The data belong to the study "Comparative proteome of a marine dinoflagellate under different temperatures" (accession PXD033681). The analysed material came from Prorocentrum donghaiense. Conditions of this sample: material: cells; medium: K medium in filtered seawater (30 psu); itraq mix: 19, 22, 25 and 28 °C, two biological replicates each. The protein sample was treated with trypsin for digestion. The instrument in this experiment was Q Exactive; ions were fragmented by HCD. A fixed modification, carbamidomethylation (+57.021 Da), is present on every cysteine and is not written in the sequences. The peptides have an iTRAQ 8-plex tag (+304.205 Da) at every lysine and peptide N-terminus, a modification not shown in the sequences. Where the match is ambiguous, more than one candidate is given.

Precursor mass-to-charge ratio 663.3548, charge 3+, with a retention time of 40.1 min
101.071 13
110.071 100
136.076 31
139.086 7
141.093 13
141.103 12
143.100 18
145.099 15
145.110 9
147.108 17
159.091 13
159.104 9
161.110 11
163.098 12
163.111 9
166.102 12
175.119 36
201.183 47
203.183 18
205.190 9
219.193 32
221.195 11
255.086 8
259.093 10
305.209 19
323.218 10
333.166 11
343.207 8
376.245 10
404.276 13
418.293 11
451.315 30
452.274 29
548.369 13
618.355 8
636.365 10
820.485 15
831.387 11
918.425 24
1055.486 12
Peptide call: FPSIAIHSGLNQEDR
P(correct): 99%
Modified residues: only the fixed ones | Chemical formula: C80[13C]7H138N25[15N]O27 | Matched intensity: 32% | Bond coverage: 6 of 14 | Neutral mass: 1987.043 Da | Termini: one end was not made by the enzyme | Order taken from the database: F1-S3, I4-A5, G9-D14
Ions assigned: immonium Q 101.071 | immonium H 110.071 | y1 175.119 | b3-18 618.355 | b3 636.365 | b5 820.485 | y7 831.387 | y8 918.425 | y9 1055.486